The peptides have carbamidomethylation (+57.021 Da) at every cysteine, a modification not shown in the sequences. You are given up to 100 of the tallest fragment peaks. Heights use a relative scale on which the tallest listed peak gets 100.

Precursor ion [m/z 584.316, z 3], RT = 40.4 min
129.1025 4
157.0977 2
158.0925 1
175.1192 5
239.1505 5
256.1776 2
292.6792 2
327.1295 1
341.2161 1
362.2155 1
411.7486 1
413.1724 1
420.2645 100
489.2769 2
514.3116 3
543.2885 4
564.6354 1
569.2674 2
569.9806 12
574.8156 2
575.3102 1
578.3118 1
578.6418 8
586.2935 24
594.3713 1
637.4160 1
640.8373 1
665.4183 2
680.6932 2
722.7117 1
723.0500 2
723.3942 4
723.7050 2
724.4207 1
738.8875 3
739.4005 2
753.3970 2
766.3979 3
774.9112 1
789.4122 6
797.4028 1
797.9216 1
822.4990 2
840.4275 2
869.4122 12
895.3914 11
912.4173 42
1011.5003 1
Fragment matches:
mz,ion
420.2645,y7(2+)
912.4173,b8
586.2935,b5
895.3914,b8-17
578.6418,p-17(3+)
789.4122,y14-17(2+)
175.1192,y1
129.1025,a1
738.8875,y13-17(2+)
574.8156,y10-17(2+)
569.2674,b5-17
256.1776,int VR
753.3970,b13(2+)
292.6792,y5(2+)
157.0977,b1
822.4990,y7-17
640.8373,y11(2+)
797.4028,b7
327.1295,int DPN
1011.5003,b9
578.3118,p-18(3+)
362.2155,y6-17(2+)
797.9216,y14(2+)
411.7486,y7-17(2+)
158.0925,y1-17
Assignment: (+43.01)-LTGRDPNDVRPIQAR
Match probability: 99%
Molecular formula: C72H123N27O24
Calculated monoisotopic mass: 1749.9234 Da
Intensity explained: 78%
Backbone bonds with an ion: 9 of 14
Protein match: Pinin (PNN, Q9H307)
Position in protein: 29-43
Measured neutral mass: 1749.926 Da

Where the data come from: Sample origin: Homo sapiens. Conditions of this sample: strain: U2OS; treatment: hydroxyurea; time: 24 h; extract: His10-SUMO-2 conjugate purification (denaturing). Digestion enzyme: trypsin. Fragment ions were generated by HCD.